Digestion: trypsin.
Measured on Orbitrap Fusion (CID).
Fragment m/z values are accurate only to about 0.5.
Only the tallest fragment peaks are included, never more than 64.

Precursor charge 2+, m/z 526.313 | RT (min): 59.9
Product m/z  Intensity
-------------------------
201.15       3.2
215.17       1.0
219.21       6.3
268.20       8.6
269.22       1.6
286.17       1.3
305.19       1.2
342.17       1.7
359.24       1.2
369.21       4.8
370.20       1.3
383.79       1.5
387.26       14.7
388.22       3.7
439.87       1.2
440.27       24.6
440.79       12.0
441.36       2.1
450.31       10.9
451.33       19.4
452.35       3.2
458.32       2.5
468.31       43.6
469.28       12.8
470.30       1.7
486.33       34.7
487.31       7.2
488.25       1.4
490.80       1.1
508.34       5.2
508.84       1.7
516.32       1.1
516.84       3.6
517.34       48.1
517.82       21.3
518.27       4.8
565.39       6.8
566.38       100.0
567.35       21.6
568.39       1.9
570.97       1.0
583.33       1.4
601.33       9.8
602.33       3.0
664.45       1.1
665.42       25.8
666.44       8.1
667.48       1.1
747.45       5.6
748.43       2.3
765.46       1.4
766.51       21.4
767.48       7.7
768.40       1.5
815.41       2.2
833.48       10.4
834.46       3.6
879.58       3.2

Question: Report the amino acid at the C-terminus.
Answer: Residue: lysine (K).

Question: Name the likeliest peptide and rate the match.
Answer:
1. ATLTVDK(itraq8), probability 0.99

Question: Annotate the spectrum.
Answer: 451.33 y1; 566.38 y2; 665.42 y3; 766.51 y4; 879.58 y5; 440.27 y5++; 387.26 b4; 486.33 b5; 601.33 b6; 268.20 b3-H2O; 369.21 b4-H2O; 468.31 b5-H2O; 458.32 a5; 517.34 precursor-H2O++; 370.20 b4-H2O isotope; 388.22 b4 isotope; 452.35 y1 isotope; 469.28 b5-H2O isotope; 487.31 b5 isotope; 567.35 y2 isotope; 602.33 b6 isotope; 666.44 y3 isotope; 767.48 y4 isotope

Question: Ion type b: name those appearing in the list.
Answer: b4, b5 and b6.

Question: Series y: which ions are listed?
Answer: y1, y2, y3, y4 and y5.

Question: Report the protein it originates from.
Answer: Ig heavy chain V region TEPC 1017 (P03980), residues 87 to 93 (other genes whose proteins hold it: 130).